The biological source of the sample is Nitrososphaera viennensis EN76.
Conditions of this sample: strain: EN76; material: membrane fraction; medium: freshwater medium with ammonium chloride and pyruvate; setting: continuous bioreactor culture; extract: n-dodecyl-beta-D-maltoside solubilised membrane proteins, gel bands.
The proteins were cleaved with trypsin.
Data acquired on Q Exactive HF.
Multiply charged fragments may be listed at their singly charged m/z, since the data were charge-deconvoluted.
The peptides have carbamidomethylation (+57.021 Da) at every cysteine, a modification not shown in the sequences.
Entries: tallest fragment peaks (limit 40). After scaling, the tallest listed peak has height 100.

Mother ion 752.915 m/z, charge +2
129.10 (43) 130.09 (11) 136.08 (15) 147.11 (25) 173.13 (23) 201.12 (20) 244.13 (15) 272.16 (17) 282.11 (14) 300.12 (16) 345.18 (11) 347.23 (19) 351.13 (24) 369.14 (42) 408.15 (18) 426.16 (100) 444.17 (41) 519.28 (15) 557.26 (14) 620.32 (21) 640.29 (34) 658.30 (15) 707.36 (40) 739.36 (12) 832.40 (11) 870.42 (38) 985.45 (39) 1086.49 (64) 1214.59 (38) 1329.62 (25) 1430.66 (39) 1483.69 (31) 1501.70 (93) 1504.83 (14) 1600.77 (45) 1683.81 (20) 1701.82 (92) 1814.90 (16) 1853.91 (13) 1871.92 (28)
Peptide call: TQLNIEHIGPGLGR
How sure: 40%
Could also be: KPDKVRTQEEFK, 15%
Different peptides fit this precursor.
Peaks accounted for (first sequence): [(1504.83, "p")]